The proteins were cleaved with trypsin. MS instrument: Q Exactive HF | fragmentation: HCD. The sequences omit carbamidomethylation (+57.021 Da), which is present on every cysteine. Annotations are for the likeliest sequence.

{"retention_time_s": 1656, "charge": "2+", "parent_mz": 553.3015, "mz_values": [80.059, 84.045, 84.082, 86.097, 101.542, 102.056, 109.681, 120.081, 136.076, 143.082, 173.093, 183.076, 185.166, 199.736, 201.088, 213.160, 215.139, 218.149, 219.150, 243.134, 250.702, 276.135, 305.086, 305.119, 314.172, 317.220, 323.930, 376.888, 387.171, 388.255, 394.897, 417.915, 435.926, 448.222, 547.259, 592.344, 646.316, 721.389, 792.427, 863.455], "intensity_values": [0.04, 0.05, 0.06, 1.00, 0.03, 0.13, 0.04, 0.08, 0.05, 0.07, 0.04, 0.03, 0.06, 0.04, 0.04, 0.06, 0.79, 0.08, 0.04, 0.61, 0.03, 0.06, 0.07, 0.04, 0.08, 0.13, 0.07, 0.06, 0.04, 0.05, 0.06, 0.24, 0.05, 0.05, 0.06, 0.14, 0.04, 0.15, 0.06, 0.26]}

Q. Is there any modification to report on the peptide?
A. No modifications to list.

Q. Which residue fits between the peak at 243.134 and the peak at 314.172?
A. The peaks are 71.038 apart, matching alanine (A) with residue mass 71.037.

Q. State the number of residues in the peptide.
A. Its length is 11 residues.

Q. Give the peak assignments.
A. 84.045 immonium E-18 | 84.082 immonium K-17 | 86.097 immonium L/I | 102.056 immonium E | 120.081 immonium F | 143.082 int. AA | 173.093 int. EA-28 | 183.076 int. EA-18 | 201.088 int. EA | 215.139 a2 | 218.149 y2 | 243.134 b2 | 276.135 int. GFA | 314.172 b3 | 317.220 y3 | 388.255 y4 | 592.344 y6 | 721.389 y7 | 792.427 y8 | 863.455 y9

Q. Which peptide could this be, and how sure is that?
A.
1) LEAAEGFAVAK, 0.99

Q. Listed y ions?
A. y2, y3, y4, y6, y7, y8 and y9.

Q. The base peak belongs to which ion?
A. The peak at m/z 86.097 is immonium L/I: the immonium ion of leucine or isoleucine.

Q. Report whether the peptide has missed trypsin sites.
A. There are none.

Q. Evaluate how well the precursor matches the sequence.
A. The computed m/z is 553.2980; the error is therefore +6.3 ppm.